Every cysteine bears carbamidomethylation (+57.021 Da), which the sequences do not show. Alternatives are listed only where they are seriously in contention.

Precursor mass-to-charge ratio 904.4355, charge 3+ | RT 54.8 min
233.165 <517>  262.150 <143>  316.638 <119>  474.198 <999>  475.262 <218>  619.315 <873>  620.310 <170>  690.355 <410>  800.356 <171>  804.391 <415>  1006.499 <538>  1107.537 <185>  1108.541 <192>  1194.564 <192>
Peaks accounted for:
- y2, 262.150
- y5, 475.262
- y8, 690.355
- y9, 804.391
- y11, 1006.499
- y12, 1107.537
- y13, 1194.564
- b6, 619.315
- a2, 233.165
- internal PGGFD, 474.198
- y12 isotope, 1108.541
Possible identities:
1. FLPGGFDPASALETNSTTTNAGSGGVSR	0.90
Formula: C115H179N33O43
Monoisotopic mass: 2710.2835 Da
Mass error: +0.4 ppm
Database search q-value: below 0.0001
Protein: Flagellar L-ring protein (flgH, P22606)
Protein positions: 125-152
Residues whose order the peaks leave open: F1-F6, D7-N15, A21-S23, G24-V26, S27-R28

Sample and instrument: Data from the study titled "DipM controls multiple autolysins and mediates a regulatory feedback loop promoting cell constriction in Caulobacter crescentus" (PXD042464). The biological material was derived from Caulobacter vibrioides. Conditions of this sample: strain: NA1000 derivative; material: cells; extract: anti-FLAG co-immunoprecipitation after formaldehyde crosslinking. For digestion, trypsin was used. The instrument in this experiment was Q Exactive Plus; ions were fragmented by HCD.